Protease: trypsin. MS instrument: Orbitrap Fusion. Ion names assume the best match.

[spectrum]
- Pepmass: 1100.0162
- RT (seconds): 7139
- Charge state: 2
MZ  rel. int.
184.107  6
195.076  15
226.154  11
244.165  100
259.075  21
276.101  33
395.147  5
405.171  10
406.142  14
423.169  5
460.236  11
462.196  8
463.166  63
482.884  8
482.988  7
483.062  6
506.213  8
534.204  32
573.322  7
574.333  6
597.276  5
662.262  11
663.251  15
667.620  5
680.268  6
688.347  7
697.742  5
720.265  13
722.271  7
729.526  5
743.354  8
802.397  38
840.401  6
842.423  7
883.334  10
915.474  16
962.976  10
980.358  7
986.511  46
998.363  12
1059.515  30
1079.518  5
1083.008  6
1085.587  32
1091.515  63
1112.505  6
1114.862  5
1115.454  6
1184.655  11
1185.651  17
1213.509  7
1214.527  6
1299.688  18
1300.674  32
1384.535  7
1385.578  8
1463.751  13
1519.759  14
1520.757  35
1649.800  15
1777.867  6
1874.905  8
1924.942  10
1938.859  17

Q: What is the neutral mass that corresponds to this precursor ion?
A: (m/z − 1.00728) × 2 = 2198.018 Da.

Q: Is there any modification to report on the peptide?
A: Yes, this peptide has oxidation on M2.

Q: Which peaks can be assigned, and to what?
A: 244.17 [y2 +PK], 460.24 [y4 +TD], 573.32 [y5 +L], 688.35 [y6 +D], 802.40 [y7 +N], 915.47 [y8 +I], 986.51 [y9 +A], 1085.59 [y10 +V], 1184.66 [y11 +V], 1299.69 [y12 +D], 1519.76 [y14 +GY], 276.10 [b2 +QM(+15.99)], 423.17 [b3 +F], 680.27 [b6 +GAE], 1213.51 [b11], 226.15 [y2-H2O], 259.08 [b2-NH3], 406.14 [b3-NH3], 463.17 [b4-NH3], 534.20 [b5-NH3], 662.26 [b6-H2O], 663.25 [b6-NH3], 720.27 [b7-NH3], 883.33 [b8-NH3], 998.36 [b9-NH3], 1938.86 [b18-NH3], 1091.52 [prec-NH3^2]

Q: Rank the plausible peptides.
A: QM(+15.99)FGAEGYDVVAINDLTDPK (0.99)

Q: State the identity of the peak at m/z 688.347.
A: The signal at m/z 688.347 is annotated y6: the last 6 residues (DLTDPK), charge 1+.

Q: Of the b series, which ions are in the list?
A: b2, b3, b6 and b11.

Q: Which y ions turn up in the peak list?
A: y2, y4, y5, y6, y7, y8, y9, y10, y11, y12 and y14.

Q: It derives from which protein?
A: Glyceraldehyde-3-phosphate dehydrogenase (gap, A0A3E2VDK0, Enterocloster citroniae), residues 20 to 39 (shared; other genes: 2).